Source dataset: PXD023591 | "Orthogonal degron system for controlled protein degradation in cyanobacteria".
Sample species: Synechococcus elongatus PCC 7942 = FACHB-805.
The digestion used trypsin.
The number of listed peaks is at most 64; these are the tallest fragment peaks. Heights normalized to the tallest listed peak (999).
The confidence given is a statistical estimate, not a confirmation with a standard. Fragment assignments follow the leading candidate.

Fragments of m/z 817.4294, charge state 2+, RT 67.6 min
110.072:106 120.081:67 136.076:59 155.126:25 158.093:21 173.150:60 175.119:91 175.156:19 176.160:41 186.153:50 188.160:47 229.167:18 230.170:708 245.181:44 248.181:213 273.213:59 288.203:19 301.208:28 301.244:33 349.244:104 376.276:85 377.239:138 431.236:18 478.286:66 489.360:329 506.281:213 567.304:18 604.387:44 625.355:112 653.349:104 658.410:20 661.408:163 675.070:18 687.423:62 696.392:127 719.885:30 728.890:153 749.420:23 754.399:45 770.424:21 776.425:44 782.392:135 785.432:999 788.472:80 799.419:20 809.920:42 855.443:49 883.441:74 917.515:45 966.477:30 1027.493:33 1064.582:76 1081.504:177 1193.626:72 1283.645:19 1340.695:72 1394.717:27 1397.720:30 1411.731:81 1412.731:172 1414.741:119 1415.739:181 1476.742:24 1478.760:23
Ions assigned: prec-CH4SO++ at 785.43, tag ion at 230.17, y(2) at 489.36, b(2) at 506.28, b(7)-CH4SO at 1081.50, b(1) at 377.24, b(4) at 782.39, a(3) at 625.36, b(3) at 653.35, a(1) at 349.24, y(5)-CH4SO at 788.47, y(7)-CH4SO at 1064.58, b(5) at 883.44, y(8)-CH4SO at 1193.63, Imm-F at 120.08, a(2) at 478.29, y(4)-CH4SO at 687.42, a(5) at 855.44, y(6)-CH4SO at 917.52, a(4) at 754.40, y(3) at 604.39, b(6)-CH4SO at 966.48
Peptide call: (+229.16)-FEFETM(+15.99)DK(+229.16)L
Match confidence: 0.99
Calculated monoisotopic mass: 1632.8475 Da | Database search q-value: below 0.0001